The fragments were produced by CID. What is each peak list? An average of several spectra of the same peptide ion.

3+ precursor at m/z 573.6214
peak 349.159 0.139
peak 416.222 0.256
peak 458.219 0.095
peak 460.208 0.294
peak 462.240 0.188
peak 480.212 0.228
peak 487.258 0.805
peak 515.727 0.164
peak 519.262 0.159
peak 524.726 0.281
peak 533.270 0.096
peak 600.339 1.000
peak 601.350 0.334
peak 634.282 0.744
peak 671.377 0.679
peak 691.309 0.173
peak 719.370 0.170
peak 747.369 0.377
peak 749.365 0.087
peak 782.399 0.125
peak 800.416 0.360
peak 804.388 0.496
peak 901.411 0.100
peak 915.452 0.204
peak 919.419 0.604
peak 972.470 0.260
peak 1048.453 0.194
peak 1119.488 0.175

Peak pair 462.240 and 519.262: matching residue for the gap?
They sit 57.022 apart, and that matches glycine (G) (residue mass 57.021).

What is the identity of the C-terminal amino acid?
The residue is histidine (H).

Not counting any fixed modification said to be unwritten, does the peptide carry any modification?
No.

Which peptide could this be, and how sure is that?
GPHGIGDLGDEALAFLH
Confidence: 99%

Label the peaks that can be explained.
* 349.159 = b(4)
* 416.222 = y(3)
* 458.219 = y(8)^2
* 460.208 = b(10)^2
* 462.240 = b(5)
* 487.258 = y(4)
* 515.727 = b(11)-H2O^2
* 519.262 = b(6)
* 524.726 = b(11)^2
* 600.339 = y(5)
* 601.350 = y(5) iso1
* 634.282 = b(7)
* 671.377 = y(6)
* 719.370 = a(8)
* 747.369 = b(8)
* 800.416 = y(7)
* 804.388 = b(9)
* 901.411 = b(10)-H2O
* 915.452 = y(8)
* 919.419 = b(10)
* 972.470 = y(9)
* 1048.453 = b(11)
* 1119.488 = b(12)

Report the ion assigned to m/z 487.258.
The signal at m/z 487.258 corresponds to y(4), namely the last 4 residues (AFLH), charge 1+.

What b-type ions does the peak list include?
b4, b5, b6, b7, b8, b9, b10, b11 and b12.

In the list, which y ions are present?
y3, y4, y5, y6, y7, y8 and y9.